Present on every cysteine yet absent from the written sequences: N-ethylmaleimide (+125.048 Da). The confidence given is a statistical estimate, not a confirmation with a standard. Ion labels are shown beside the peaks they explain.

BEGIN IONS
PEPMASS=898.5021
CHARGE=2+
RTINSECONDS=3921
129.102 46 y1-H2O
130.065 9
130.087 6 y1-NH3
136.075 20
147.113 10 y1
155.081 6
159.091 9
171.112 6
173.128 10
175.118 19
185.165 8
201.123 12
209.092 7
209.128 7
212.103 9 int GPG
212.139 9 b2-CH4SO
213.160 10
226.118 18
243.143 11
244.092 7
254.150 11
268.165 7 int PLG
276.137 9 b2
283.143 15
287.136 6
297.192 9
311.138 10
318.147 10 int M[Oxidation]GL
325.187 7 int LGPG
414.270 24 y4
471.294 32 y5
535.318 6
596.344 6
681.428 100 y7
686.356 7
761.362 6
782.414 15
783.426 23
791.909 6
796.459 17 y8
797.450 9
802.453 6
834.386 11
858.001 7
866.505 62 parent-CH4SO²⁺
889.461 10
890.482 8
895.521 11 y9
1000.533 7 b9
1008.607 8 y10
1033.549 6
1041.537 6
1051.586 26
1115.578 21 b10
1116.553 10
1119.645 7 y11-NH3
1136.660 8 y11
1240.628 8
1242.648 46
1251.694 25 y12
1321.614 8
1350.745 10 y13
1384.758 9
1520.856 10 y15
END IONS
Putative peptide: KM[Oxidation]GLVDQLVDPLGPGIK (confident)
Modified residues: oxidation on M2
Elemental formula: C80H138N20O24S
Calculated mass: 1794.9914 Da
Precursor error: -1.0 ppm
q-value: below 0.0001
Protein's organism: Rattus norvegicus
Precursor neutral mass: 1794.990 Da

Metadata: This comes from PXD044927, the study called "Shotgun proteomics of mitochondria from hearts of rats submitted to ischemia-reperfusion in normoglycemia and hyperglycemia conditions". This sample is of Rattus norvegicus origin. Mitochondria isolated from perfused hearts; proteins briefly run into SDS-PAGE, single band excised, trypsin digested; label-free LC-MS/MS on Q Exactive HF. The sample: material: cardiac mitochondria; treatment: ex vivo ischemia-reperfusion; medium: hyperglycemic Krebs-Henseleit buffer. Proteolysis: trypsin. Acquisition instrument: Q Exactive HF.